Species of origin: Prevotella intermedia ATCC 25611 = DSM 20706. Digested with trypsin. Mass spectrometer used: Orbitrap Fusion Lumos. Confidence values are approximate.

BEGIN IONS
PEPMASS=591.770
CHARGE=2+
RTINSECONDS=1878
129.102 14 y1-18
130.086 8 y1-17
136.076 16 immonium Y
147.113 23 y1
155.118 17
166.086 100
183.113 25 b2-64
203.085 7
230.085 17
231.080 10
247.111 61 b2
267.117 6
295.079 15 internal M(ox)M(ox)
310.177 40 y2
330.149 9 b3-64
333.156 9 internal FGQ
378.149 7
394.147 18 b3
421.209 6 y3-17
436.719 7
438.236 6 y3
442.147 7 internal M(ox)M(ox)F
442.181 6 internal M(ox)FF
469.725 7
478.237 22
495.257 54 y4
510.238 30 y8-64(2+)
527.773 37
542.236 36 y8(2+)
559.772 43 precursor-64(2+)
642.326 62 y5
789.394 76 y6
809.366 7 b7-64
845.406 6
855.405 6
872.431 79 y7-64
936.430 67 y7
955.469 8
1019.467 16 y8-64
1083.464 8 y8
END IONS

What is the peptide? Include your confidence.
VM(ox)M(ox)FFGQYK
Chance of being right: 0.99
Competing matches: none

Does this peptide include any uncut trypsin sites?
There are none.

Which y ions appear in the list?
y1, y2, y3, y4, y5, y6, y7 and y8.

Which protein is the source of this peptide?
Band 7 protein (CLI71_06175, A0A2A6EFW7), residues 77 to 85; it is shared, with other genes numbering 9.